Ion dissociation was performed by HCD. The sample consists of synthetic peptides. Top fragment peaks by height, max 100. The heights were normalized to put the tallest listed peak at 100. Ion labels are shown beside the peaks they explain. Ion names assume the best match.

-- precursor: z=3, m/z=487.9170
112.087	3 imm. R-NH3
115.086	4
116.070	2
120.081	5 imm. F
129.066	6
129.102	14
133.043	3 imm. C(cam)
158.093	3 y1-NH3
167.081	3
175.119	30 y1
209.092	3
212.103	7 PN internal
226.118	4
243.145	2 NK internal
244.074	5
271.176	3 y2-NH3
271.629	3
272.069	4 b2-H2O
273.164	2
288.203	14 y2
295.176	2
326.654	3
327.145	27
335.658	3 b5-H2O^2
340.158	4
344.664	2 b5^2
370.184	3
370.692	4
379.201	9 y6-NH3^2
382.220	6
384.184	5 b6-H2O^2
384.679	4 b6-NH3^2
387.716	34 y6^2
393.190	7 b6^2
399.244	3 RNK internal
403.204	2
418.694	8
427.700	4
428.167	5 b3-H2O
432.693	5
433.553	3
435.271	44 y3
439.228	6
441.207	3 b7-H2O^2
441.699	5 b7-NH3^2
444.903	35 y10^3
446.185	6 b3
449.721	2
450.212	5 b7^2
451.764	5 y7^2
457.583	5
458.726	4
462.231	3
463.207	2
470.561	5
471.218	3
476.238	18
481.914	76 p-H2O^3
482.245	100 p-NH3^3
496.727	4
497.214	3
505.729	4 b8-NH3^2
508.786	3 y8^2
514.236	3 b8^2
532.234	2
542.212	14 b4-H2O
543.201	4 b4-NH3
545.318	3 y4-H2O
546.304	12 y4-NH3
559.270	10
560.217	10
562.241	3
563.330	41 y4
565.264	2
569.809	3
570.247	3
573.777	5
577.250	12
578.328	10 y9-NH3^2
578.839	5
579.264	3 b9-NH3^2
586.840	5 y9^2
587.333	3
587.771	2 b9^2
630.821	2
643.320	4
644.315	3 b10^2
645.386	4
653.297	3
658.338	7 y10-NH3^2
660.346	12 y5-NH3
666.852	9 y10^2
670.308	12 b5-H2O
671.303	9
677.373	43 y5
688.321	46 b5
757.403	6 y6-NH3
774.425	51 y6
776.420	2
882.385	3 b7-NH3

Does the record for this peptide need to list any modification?
Affirmative: carbamidomethylation on C2.

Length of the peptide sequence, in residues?
Number of residues: 11.

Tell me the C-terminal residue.
Arginine, written R.

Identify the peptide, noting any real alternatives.
  EC[Carbamidomethyl]RNKPNQFIR (99%)